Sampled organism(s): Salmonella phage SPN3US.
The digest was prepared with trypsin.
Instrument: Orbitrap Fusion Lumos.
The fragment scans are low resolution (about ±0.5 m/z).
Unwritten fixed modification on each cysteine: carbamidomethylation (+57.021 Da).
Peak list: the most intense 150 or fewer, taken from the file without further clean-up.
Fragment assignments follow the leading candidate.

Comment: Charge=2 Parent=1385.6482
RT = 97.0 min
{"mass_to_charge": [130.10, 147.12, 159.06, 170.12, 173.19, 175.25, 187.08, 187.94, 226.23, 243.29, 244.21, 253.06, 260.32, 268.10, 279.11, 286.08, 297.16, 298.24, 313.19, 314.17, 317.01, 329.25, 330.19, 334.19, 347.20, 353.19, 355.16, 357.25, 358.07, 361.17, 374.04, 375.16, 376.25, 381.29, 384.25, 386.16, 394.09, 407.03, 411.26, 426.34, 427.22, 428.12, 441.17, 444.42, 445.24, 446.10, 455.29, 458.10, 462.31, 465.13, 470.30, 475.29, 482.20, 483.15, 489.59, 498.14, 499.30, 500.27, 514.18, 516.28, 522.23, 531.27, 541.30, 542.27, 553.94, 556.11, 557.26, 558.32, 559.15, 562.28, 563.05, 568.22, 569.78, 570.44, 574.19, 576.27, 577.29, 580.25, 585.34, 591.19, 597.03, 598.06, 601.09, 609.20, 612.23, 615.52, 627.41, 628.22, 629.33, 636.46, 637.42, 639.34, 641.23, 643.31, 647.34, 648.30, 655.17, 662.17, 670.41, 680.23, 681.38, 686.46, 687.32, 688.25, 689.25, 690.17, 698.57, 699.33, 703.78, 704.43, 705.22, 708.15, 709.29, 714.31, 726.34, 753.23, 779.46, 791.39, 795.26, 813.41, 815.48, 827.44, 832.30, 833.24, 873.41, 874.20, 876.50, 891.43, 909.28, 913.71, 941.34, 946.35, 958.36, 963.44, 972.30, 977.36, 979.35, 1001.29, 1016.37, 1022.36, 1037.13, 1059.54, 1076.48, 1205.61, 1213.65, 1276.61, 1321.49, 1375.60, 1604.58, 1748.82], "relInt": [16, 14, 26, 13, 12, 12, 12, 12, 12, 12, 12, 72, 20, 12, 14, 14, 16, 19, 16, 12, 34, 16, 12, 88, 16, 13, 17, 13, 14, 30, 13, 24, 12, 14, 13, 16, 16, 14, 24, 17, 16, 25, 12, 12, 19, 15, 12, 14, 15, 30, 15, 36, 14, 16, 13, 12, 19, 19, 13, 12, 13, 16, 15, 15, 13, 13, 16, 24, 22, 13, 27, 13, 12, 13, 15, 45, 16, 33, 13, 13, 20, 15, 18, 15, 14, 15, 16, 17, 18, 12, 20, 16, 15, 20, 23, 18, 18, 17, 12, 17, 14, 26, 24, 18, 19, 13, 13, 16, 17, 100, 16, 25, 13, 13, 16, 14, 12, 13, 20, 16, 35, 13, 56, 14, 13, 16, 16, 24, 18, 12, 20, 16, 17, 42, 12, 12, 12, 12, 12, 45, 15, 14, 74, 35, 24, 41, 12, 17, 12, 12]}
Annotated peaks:
ion	m/z
y(1)	147.12
b(2)	334.19
y(3)	361.17
b(3)	465.13
y(4)	475.29
y(5)-H2O	558.32
y(5)	576.27
y(5) isotope	577.29
b(4)	580.25
y(6)-H2O	629.33
y(6)	647.34
a(5)	680.23
y(7)	704.43
b(5)	708.15
b(5) isotope	709.29
b(6)	795.26
y(8)	832.30
y(8) isotope	833.24
b(7)	909.28
y(9)	963.44
b(8)	1022.36
y(10)-NH3	1059.54
y(10)	1076.48
y(11)	1205.61
y(12)	1276.61
y(13)	1375.60
y(18)	1748.82
Match: WM[+15.9949]MDQSNIGSGATVAELMQGATNTLK
Confidence: probable, 95%
Mods: oxidation on M2
Formula: C115H188N32O41S3
Monoisotopic mass: 2769.2772 Da
Precursor mass error: +1.7 ppm
Explained intensity: 31%
Bonds covered: 19 of 25